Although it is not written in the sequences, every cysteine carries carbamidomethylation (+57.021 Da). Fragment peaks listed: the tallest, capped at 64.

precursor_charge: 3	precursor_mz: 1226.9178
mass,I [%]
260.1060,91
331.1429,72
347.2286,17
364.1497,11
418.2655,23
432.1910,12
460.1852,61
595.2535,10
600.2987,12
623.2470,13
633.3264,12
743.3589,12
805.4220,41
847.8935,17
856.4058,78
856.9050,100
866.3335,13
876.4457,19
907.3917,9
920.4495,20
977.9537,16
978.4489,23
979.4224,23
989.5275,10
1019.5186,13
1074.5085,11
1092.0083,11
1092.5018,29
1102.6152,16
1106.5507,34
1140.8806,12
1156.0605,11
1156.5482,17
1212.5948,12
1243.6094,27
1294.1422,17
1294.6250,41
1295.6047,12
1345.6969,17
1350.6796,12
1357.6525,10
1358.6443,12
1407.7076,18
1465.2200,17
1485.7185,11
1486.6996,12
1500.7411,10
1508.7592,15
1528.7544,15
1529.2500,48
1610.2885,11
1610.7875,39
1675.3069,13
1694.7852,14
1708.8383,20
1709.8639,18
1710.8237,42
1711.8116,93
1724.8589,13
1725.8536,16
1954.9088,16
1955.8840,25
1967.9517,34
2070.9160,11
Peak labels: y3 = 347.2286, y4 = 418.2655, y7 = 805.4220, y8 = 920.4495, y9 = 1019.5186, y10 = 1106.5507, y11 = 1243.6094, y12 = 1357.6525, y14 = 1485.7185, y14++ = 743.3589, y16 = 1711.8116, y16++ = 856.4058, y19 = 1954.9088, y19++ = 977.9537, y21++ = 1092.0083, y22++ = 1156.0605, y23++ = 1212.5948, y25++ = 1350.6796, y29++ = 1528.7544, y30++ = 1610.2885, b2 = 260.1060, b3 = 331.1429, b4 = 460.1852, b5 = 623.2470, b8 = 866.3335, b9 = 979.4224, b10 = 1092.5018, b15 = 1724.8589, b18 = 1967.9517, y16-NH3 = 1694.7852, y16-NH3++ = 847.8935, a4 = 432.1910, a5 = 595.2535, internal AEY = 364.1497, y16++ isotope = 856.9050, y19++ isotope = 978.4489, y12 isotope = 1358.6443, y29++ isotope = 1529.2500, b15 isotope = 1725.8536
Candidate: CVAEYGADLIYLKLDGADPEGANHSVDQCVATVK (99%)
PTMs: only the fixed ones | Chemical formula: C158H248N42O55S2 | Intensity explained: 71% | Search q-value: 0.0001 | Protein: Corrinoid/iron-sulfur protein small subunit (acsD, Q07341) | Protein's organism: Moorella thermoacetica

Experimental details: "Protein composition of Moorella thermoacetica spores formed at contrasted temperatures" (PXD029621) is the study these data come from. Species sampled: Moorella thermoacetica ATCC 39073. Conditions of this sample: strain: ATCC 39073; material: spores; treatment: sporulation at 55 °C; medium: meat liver agar; extract: total spore protein extract. Enzyme used for proteolysis: trypsin. The mass spectrometer used was Exactive Plus, with HCD as the fragmentation method.